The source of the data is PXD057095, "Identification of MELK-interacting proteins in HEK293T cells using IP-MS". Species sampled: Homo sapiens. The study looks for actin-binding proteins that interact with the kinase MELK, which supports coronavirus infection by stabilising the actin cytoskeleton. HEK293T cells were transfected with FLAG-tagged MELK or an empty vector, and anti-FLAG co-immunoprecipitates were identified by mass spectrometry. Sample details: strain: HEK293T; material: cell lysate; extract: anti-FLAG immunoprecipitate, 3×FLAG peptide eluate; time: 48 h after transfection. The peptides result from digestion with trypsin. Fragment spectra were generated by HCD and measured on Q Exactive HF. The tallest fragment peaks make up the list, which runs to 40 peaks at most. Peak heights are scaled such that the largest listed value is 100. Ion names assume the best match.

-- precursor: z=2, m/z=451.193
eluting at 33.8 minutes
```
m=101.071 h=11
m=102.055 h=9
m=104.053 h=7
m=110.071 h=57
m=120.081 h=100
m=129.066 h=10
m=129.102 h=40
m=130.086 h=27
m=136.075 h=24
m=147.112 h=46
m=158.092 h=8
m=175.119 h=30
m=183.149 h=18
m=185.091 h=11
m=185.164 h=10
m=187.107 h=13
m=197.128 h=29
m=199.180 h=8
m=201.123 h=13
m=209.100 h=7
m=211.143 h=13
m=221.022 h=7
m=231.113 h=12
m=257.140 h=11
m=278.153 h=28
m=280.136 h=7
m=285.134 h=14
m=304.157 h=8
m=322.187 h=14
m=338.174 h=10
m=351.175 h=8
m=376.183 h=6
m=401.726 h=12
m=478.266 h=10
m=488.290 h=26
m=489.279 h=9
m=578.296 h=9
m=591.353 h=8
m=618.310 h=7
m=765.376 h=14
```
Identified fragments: 104.053 [Imm-M], 120.081 [Imm-F], 129.102 [y1-H2O], 130.086 [y1-NH3], 147.112 [y1], 278.153 [y2], 488.290 [y4]
Putative IDs: {"C[Trioxidation]DFPIMK": 0.85, "something else": 0.15}
Mods: trioxidation on C1
Chemical formula: C38H60N8O13S2
Monoisotopic mass: 900.3721 Da
Bonds covered: 3 of 6
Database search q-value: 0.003
From protein: Lactoylglutathione lyase (GLO1, Q04760)